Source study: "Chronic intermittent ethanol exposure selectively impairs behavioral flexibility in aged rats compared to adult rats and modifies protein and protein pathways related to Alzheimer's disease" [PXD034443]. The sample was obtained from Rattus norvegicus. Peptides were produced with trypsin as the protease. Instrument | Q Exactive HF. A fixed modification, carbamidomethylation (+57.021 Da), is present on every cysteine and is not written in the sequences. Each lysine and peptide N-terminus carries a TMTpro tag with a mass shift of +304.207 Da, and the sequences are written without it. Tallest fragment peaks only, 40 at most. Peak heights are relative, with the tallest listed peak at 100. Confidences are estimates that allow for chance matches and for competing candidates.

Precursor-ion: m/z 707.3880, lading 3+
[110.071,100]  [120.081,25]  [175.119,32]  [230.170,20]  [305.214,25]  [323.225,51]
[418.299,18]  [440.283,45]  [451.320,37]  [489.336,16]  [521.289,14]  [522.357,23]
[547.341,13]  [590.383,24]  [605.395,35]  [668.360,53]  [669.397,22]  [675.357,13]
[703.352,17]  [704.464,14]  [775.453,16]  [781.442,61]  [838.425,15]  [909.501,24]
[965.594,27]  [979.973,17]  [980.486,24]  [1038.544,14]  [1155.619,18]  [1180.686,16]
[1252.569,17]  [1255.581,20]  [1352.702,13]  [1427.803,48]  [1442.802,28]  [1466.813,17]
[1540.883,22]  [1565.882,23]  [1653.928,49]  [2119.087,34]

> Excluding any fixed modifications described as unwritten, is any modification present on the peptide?
Yes. Mods: oxidation on M11.

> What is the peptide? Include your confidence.
SEFLQESNLVM(ox)AK
Match confidence: confident

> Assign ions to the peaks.
120.081	F immonium
305.214	intact tag
451.320	y1
521.289	b2
522.357	y2
605.395	y3-CH4SO
668.360	b3
669.397	y3
704.464	y4-CH4SO
781.442	b4
909.501	b5
1038.544	b6
1352.702	b9

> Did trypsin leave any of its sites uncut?
Count: 0.

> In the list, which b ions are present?
b2, b3, b4, b5, b6 and b9.